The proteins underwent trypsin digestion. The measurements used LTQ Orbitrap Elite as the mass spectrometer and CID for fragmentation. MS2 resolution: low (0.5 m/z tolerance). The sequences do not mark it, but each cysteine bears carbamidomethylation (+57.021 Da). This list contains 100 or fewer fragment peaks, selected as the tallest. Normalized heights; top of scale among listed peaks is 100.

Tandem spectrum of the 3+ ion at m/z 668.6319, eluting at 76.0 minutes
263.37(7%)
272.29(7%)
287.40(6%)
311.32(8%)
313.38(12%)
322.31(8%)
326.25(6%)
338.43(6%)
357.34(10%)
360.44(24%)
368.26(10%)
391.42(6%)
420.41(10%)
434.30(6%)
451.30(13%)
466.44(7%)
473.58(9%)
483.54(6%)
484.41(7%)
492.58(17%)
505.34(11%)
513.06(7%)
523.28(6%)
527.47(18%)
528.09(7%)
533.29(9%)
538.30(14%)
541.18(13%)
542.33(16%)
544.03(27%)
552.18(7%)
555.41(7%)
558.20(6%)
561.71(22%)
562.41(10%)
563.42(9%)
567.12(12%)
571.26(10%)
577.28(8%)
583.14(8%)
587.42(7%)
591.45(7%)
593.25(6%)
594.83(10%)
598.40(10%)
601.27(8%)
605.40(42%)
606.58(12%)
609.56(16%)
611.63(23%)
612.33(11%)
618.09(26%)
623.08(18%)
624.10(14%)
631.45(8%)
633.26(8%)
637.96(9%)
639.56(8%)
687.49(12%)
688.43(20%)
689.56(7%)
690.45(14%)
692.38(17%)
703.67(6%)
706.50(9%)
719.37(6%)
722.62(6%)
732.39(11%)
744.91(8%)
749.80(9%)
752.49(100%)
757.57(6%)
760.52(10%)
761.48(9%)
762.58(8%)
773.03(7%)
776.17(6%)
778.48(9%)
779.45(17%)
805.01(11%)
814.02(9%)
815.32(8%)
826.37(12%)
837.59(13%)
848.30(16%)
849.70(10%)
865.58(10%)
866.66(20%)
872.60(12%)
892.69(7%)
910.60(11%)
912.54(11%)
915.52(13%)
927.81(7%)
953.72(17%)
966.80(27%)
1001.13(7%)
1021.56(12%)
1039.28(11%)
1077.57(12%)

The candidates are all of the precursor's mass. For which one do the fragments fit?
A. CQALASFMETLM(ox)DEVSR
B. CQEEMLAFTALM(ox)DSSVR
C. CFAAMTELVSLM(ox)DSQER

Answer: A
Matched b and y ions: 11 for A, 1 for B and 2 for C.

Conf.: fairly high, 95%
Peak assignments:
ion	m/z
y5	605.40
y6	752.49
y7	865.58
y11++	687.49
b6	631.45
b7	778.48
b16++	915.52
y5-H2O	587.42
b2-NH3	272.29
b7-H2O	760.52
y5 M+1	606.58